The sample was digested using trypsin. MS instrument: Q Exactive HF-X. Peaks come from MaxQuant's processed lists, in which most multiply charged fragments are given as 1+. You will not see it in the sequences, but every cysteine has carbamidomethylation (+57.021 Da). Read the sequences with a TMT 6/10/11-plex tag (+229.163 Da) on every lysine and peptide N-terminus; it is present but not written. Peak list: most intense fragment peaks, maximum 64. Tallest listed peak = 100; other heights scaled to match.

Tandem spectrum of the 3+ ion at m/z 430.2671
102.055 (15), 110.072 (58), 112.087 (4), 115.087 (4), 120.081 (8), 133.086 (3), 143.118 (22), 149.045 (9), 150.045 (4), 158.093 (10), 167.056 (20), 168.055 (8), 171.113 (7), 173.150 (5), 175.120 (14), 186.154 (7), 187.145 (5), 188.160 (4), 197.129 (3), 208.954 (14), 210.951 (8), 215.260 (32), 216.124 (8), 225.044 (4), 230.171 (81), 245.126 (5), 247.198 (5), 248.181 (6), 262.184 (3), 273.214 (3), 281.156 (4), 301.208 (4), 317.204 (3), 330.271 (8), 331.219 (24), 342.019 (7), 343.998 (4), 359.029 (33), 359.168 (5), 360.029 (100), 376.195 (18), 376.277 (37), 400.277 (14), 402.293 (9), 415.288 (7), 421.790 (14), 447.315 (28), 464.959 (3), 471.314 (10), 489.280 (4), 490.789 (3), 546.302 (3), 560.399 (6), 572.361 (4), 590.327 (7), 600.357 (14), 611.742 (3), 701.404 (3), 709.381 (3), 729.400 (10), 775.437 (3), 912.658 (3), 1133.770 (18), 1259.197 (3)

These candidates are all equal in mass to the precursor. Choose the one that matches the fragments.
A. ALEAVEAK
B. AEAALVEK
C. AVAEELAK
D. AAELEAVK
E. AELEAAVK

Answer: C
b and y ions matched: 3 for A, 2 for B, 8 for C, 2 for D and 2 for E.

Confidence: firm, 99%
Annotated peaks: y1 (376.277), y2 (447.315), y3 (560.399), b1 (301.208), b2 (400.277), b3 (471.314), b4 (600.357), b5 (729.400), a1 (273.214), a4 (572.361), a5 (701.404), imm(E) (102.055), intact tag (230.171)